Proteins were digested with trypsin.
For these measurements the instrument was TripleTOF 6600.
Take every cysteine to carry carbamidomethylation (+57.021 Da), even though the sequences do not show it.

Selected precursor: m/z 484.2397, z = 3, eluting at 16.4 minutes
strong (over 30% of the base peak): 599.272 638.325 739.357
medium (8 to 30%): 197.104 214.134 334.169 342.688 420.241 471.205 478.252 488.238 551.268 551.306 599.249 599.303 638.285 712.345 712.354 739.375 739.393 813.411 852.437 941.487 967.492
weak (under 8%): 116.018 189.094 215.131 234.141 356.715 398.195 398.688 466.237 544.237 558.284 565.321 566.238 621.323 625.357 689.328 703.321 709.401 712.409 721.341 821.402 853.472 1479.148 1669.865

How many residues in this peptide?
Residues: 13.

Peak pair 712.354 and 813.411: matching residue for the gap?
The residue mass of threonine (T) is 101.048, which matches the gap of 101.057.

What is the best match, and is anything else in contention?
  GRPCQITSMSVSK, probability 0.99

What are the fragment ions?
197.10,b2-NH3+
214.13,b2+
234.14,y2+
398.20,b7-H2O++
398.69,b7-NH3++
420.24,y4+
471.21,b4+
599.27,b5+
638.33,y6+
712.35,b6+
721.34,y7-H2O+
739.36,y7+
813.41,b7+
852.44,y8+

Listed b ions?
b2, b4, b5, b6 and b7.

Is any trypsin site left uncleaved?
None present.